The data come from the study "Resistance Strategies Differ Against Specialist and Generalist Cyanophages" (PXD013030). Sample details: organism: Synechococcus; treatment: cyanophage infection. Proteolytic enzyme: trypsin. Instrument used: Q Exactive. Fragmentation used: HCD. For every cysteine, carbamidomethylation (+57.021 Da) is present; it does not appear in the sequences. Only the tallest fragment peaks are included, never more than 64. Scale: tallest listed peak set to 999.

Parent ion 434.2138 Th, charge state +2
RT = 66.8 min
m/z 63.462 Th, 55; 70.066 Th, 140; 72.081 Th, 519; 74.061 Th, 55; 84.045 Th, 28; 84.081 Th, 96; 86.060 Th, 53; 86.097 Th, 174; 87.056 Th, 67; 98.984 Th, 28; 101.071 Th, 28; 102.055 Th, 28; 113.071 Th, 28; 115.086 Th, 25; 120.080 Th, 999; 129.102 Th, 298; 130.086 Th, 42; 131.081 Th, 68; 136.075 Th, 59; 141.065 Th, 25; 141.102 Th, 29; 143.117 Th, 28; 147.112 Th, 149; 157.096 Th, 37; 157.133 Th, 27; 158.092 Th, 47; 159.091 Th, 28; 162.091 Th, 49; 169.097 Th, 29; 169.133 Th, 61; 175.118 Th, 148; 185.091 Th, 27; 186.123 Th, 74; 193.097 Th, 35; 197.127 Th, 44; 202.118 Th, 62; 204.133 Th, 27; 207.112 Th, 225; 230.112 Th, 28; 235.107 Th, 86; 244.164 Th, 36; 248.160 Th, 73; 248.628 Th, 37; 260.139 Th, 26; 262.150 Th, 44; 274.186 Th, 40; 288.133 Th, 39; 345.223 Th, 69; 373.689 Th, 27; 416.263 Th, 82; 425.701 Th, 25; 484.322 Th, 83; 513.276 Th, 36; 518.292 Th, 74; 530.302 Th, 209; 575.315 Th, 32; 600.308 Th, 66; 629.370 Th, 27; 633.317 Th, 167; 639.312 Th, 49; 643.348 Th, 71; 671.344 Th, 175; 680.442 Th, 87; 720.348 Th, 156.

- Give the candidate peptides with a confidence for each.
  FSDGSNLK
Confidence: very strong, 99%

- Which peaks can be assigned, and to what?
  * 84.081 = imm(K-NH3)
* 86.097 = imm(L/I)
* 87.056 = imm(N)
* 120.080 = imm(F)
* 129.102 = y1-H2O
* 130.086 = y1-NH3
* 147.112 = y1
* 207.112 = a2
* 235.107 = b2
* 425.701 = precursor-NH3(2+)
* 518.292 = y5
* 633.317 = y6
* 720.348 = y7